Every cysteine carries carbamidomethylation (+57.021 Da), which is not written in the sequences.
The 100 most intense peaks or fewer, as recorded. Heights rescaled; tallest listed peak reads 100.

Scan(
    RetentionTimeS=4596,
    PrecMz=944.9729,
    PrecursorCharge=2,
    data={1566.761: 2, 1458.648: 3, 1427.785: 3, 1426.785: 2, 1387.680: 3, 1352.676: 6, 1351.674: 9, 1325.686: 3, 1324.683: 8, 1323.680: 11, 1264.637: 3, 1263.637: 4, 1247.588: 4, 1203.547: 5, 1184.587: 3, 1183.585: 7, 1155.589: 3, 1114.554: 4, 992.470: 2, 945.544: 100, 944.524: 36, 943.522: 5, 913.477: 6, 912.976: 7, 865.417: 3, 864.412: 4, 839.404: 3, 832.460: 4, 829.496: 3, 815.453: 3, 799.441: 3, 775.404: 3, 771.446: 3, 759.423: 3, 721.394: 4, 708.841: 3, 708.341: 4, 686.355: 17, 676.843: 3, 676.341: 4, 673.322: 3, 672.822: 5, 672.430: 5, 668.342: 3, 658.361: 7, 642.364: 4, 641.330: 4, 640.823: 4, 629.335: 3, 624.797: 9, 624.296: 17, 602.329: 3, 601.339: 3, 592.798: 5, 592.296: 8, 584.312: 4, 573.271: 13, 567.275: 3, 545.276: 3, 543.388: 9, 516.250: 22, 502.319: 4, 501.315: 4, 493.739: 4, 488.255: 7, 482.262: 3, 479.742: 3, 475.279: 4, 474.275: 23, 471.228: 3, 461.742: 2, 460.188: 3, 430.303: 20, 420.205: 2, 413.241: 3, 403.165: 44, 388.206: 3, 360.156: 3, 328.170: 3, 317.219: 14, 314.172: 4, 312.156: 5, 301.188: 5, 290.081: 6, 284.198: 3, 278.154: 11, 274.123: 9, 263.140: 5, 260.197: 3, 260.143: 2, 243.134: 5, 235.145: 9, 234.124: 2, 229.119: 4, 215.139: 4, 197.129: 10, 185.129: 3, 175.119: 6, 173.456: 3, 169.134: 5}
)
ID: RPMIGM[Oxidation]HFFNPAPVMK (prob. 0.60) or RPM[Oxidation]IGMHFFNPAPVMK (prob. 0.25)
Source protein: 3-hydroxyacyl-CoA dehydrogenase, NAD binding domain protein (hbd, D5RAC0)
Protein positions: 129-144
Species: Fusobacterium nucleatum
Neutral mass: 1887.931 Da
Ion assignments, assuming the first: y2 (278.154) | y4 (474.275) | y6 (642.364) | b7 (839.404) | b8^2 (493.739) | b9^2 (567.275) | b10 (1247.588) | b10^2 (624.296) | b11^2 (672.822) | b12^2 (708.341) | y2-H2O (260.143) | b7-CH4SO (775.404) | b10-CH4SO (1183.585) | b12-CH4SO (1351.674) | parent-CH4SO^2 (912.976) | y4 iso1 (475.279) | b10^2 iso1 (624.797) | b11^2 iso1 (673.322) | b12^2 iso1 (708.841) | parent-CH4SO^2 iso1 (913.477) | b10-CH4SO iso1 (1184.587) | b12-CH4SO iso1 (1352.676)

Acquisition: The sample was taken from Fusobacterium nucleatum subsp. nucleatum ATCC 23726. Sample details: strain: ATCC 23726; material: cells; genome: NZ_CP028109.1. Peptides were produced with trypsin as the protease. Instrument and fragmentation method: Orbitrap Fusion, HCD.